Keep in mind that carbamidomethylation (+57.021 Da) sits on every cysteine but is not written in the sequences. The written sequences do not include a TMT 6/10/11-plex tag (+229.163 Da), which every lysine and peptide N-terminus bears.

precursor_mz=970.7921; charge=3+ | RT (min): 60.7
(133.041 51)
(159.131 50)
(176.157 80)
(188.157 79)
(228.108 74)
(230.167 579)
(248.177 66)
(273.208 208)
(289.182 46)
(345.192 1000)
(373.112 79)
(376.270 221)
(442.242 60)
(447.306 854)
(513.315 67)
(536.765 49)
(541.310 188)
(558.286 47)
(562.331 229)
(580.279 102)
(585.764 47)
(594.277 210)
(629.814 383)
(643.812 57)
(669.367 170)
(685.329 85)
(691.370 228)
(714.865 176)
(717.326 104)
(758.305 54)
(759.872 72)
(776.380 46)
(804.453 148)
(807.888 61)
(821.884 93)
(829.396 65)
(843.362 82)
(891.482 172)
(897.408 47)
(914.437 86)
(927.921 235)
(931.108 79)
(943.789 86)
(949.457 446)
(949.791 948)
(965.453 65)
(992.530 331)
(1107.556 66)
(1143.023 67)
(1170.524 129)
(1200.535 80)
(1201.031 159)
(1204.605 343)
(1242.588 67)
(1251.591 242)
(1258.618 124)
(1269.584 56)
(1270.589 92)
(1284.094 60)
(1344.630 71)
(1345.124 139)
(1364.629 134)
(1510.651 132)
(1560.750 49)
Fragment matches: 376.270 = y1 +K, 447.306 = y2 +A, 562.331 = y3 +D, 691.370 = y4 +E, 804.453 = y5 +L, 891.482 = y6 +S, 992.530 = y7 +T, 1107.556 = y8 +D, 1204.605 = y9 +P, 1364.629 = y10 +C, 345.192 = b1 +D, 442.242 = b2 +P, 541.310 = b3 +V, 669.367 = b4 +Q, 829.396 = b5 +C, 536.765 = b7²⁺ +SR, 594.277 = b8²⁺ +D, 643.812 = b9²⁺ +V, 717.326 = b10²⁺ +M(+15.99), 1560.750 = y12-CH4SO, 1170.524 = b8-NH3, 585.764 = b8-NH3²⁺, 1269.584 = b9-NH3, 513.315 = a3, 949.457 = p-CH4SO³⁺, 373.112 = int CPD, 133.041 = imm. C(cam), 230.167 = cleaved tag, 949.791 = p-CH4SO³⁺ M+1
Match: DPVQCSRDVM(+15.99)ICPDTSLEDAK
Match probability: 99%
PTMs: oxidation on M10 | Theoretical neutral mass: 2909.3975 Da | Precursor mass error: -14.8 ppm | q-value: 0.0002 | Protein: Parkinson disease protein 7 homolog (Park7, Q99LX0)

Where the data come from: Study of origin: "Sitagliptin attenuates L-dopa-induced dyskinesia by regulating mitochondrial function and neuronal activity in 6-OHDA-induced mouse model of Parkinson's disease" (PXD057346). The sample was obtained from Mus musculus. Recorded for this sample: run type: fraction series; material: striatum; mixed conditions: vehicle + L-dopa and sitagliptin + L-dopa; fraction: fraction 09. Digest: trypsin. The spectra come from Orbitrap Exploris 240, and fragmentation was by HCD.